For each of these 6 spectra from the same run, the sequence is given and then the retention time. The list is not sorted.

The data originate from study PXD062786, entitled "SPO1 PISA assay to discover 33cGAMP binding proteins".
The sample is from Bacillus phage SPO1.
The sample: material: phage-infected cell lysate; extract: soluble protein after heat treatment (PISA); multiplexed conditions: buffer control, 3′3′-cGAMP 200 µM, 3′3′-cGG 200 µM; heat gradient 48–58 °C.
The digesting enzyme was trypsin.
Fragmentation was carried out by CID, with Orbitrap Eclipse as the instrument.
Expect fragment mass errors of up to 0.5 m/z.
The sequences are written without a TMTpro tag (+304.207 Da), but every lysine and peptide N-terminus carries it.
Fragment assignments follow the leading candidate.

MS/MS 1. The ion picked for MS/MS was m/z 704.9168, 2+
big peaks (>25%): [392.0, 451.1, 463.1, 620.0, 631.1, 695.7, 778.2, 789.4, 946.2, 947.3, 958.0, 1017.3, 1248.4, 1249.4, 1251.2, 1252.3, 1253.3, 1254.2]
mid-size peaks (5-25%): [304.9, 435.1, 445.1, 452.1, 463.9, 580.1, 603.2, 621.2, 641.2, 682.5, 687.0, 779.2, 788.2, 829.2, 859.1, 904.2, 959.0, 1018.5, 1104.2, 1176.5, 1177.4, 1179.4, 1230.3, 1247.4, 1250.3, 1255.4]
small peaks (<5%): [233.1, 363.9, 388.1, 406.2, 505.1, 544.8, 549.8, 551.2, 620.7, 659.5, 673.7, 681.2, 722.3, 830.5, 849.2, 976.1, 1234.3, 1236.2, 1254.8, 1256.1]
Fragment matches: y1 +K at 451.1, y2 +E at 580.1, y3 +T at 681.2, y4 +P at 778.2, y5 +A at 849.2, y6 +P at 946.2, y7 +A at 1017.3, b1 +S at 392.0, b2 +A at 463.1, b4 +PA at 631.1, b6 +PT at 829.2, b2-H2O at 445.1, a1 at 363.9, a2 at 435.1, a4 at 603.2, prec-H2O^2 at 695.7, y1 13C at 452.1, b2 13C at 463.9, y4 13C at 779.2, y6 13C at 947.3, y7 13C at 1018.5
Peptide: SAPAPTEK (confident, 99%)
tR = 37.5 min

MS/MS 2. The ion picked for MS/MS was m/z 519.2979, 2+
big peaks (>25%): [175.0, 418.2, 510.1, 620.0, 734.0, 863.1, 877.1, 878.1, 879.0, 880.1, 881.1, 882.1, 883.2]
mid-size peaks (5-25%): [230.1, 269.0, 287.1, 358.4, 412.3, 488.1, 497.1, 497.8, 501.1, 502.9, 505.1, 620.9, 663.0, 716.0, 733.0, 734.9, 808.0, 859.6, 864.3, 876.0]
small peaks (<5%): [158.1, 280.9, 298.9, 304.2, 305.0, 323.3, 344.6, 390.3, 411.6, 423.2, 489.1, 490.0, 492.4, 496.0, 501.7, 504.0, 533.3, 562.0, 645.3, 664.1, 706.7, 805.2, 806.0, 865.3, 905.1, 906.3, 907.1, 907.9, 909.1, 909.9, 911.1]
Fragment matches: y1 +R at 175.0, y6 at 620.0, b1 +L at 418.2, b2 +S at 505.1, b3 +G at 562.0, b4 +T at 663.0, b5 +A at 734.0, b6 +E at 863.1, b5-H2O at 716.0, prec-H2O^2 at 510.1, y6 13C at 620.9, b4 13C at 664.1, b5 13C at 734.9, b6 13C at 864.3
Peptide: LSGTAER (confident, 98%)
tR = 22.2 min

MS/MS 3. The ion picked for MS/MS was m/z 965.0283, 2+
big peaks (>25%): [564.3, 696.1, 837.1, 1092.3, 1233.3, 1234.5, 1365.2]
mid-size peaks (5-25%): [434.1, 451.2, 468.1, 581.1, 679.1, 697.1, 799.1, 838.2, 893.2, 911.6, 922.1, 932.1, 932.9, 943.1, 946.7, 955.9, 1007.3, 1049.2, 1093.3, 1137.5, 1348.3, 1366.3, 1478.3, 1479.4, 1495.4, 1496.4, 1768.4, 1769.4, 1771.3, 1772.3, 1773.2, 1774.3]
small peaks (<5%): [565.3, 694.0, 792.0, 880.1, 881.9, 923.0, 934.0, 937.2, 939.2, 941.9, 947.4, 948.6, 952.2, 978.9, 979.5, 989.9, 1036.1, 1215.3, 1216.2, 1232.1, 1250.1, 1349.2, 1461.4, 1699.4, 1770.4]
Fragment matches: y1 +K at 451.2, y2 +L at 564.3, y3 +D at 679.1, y5 +TI at 893.2, y6 +N at 1007.3, y8 +PE at 1233.3, b1 +M[Dioxidation] at 468.1, b2 +I at 581.1, b3 +D at 696.1, b5 +PE at 922.1, b6 +N at 1036.1, b9 +TID at 1365.2, b10 +L at 1478.3, y1-NH3 at 434.1, y8-H2O at 1215.3, prec-H2O^2 at 955.9, y2 13C at 565.3, b3 13C at 697.1, b5 13C at 923.0, y8 13C at 1234.5, b9 13C at 1366.3, b10 13C at 1479.4
Peptide: M[Dioxidation]IDPENTIDLK (probable, 90%)
tR = 130.8 min

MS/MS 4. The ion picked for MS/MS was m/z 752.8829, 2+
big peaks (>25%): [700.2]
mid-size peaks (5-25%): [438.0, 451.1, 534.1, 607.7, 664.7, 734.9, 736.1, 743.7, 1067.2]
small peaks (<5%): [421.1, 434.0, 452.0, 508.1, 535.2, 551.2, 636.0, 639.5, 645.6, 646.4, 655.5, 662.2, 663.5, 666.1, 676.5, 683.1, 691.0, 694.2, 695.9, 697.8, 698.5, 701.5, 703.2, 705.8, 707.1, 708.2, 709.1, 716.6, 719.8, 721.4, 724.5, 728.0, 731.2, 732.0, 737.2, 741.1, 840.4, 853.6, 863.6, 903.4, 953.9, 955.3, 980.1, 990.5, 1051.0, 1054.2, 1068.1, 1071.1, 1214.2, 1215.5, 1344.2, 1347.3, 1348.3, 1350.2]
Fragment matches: y4 at 438.0, b1 +E at 434.0, b3 +TT at 636.0, b5 +GF at 840.4, b7 +NI at 1067.2, prec-H2O^2 at 743.7, b7 13C at 1068.1
Peptide: ETTGFNIFNAS (confident, 99%)
tR = 151.7 min

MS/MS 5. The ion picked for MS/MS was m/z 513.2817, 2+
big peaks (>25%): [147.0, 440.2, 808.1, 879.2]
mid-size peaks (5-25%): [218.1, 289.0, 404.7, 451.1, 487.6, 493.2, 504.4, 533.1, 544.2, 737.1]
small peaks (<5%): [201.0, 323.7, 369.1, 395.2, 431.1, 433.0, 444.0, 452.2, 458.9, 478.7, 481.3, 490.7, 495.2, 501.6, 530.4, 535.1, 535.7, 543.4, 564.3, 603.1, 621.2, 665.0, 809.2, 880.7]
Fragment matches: y1 +Q at 147.0, y2 +A at 218.1, y3 +A at 289.0, y5 +PF at 533.1, b2 +ST at 493.2, b4 +PF at 737.1, b5 +A at 808.1, b6 +A at 879.2, prec-H2O^2 at 504.4, b5 13C at 809.2
Peptide: STPFAAQ (probable, 95%)
tR = 64.1 min

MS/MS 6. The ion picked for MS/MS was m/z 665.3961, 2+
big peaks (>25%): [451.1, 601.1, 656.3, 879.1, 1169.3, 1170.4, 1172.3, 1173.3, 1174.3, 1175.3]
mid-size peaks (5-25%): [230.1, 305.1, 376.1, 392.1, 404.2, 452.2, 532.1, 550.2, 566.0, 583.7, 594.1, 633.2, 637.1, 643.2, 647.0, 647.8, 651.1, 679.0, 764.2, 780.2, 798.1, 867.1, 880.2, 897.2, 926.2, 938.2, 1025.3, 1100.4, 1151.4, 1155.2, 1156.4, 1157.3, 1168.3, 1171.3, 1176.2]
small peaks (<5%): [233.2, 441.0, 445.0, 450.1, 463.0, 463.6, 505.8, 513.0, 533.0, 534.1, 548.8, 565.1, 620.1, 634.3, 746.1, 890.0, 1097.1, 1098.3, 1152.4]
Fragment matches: y1 +K at 451.1, y2 +D at 566.0, y4 +TL at 780.2, y5 +S at 867.1, y6 +A at 938.2, b1 +S at 392.1, b2 +A at 463.0, b3 +S at 550.2, b4 +T at 651.1, b5 +L at 764.2, b6 +D at 879.1, b2-H2O at 445.0, b3-H2O at 532.1, b4-H2O at 633.2, b5-H2O at 746.1, prec-H2O^2 at 656.3, y1 13C at 452.2, b3-H2O 13C at 533.0, b4-H2O 13C at 634.3, b6 13C at 880.2
Peptide: SASTLDK (confident, 98%)
tR = 46.1 min